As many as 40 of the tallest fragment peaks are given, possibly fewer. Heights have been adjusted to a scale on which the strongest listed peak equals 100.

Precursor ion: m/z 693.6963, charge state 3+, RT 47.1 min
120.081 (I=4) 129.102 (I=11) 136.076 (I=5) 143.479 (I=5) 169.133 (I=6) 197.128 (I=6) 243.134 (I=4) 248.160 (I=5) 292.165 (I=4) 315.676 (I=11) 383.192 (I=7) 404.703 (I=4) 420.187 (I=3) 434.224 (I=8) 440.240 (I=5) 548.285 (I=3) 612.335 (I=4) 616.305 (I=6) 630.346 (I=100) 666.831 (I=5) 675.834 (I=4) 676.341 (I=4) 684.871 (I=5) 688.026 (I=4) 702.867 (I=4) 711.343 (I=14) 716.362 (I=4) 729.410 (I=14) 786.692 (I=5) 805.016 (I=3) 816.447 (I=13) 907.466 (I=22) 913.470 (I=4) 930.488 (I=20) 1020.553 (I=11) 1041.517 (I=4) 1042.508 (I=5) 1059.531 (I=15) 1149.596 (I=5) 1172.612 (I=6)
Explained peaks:
y2 248.160
y4 434.224
y6 630.346
y6 2+ 315.676
y7 729.410
y8 816.447
y9 930.488
y10 1059.531
y11 1172.612
y13 2+ 684.871
b2 292.165
b6 711.343
b7 2+ 404.703
b8 907.466
b9 1020.553
b10 1149.596
b12 2+ 675.834
y1-H2O 129.102
y6-H2O 612.335
y9-NH3 913.470
y10-H2O 1041.517
y10-NH3 1042.508
b12-H2O 2+ 666.831
b13-H2O 2+ 716.362
prec-NH3 3+ 688.026
PV-CO internal 169.133
PV internal 197.128
IE internal 243.134
PVGE internal 383.192
SGQF internal 420.187
imm F 120.081
imm Y 136.076
b12 2+ 13C 676.341
Sequence: YKSGQFPVIENSVPVGETK [very strong]
Precursor mass error: -0.6 ppm
Bond coverage: 11 of 18
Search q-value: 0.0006
Species: Caenorhabditis elegans
Precursor neutral mass: 2078.067 Da
Residues whose order the peaks leave open: Y1-K2, S3-F6, P14-V15, G16-E17, T18-K19

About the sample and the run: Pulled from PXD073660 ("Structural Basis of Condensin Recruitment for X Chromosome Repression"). Taxon: Caenorhabditis elegans. Sample conditions: treatment: BS3 cross-linking; dose: 0.5 mM BS3; extract: in-gel trypsin digest of cross-linked bands. The proteins were cleaved with trypsin. Spectra from Orbitrap Ascend.